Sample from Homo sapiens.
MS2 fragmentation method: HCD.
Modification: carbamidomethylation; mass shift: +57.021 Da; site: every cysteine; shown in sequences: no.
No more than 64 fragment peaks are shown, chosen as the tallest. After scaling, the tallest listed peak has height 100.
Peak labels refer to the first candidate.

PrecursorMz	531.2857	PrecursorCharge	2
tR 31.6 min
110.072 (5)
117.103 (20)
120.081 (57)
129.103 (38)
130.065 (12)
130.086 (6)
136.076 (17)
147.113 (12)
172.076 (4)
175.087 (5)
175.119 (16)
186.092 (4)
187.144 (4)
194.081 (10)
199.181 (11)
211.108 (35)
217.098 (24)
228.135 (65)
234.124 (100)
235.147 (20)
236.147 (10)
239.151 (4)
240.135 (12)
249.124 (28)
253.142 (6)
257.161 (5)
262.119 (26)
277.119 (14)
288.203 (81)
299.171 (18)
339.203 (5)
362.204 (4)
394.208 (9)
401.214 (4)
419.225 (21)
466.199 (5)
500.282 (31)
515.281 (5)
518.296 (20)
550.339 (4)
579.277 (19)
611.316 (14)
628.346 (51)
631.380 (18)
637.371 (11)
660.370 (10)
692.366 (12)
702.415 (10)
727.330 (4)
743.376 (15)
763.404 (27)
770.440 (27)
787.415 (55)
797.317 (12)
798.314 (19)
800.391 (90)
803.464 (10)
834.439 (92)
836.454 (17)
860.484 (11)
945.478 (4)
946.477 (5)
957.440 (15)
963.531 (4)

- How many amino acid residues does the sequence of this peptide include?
  Residues: 10.

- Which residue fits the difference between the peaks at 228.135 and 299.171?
  A difference of 71.036 is observed; it matches alanine (A), residue mass 71.037.

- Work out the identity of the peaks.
  129.103 y(1)-H2O, 130.086 y(1)-NH3, 147.113 y(1), 211.108 b(2)-NH3, 228.135 b(2), 299.171 b(3), 466.199 y(4), 515.281 y(5)-CH4SO, 579.277 y(5), 692.366 y(6), 763.404 y(7), 770.440 y(8)-CH4SO, 834.439 y(8), 945.478 y(9)-NH3, 946.477 y(9)-NH3 isotope

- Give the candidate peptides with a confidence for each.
  VQAAILM(+15.99)GDK
P(correct): 0.99
Next best: none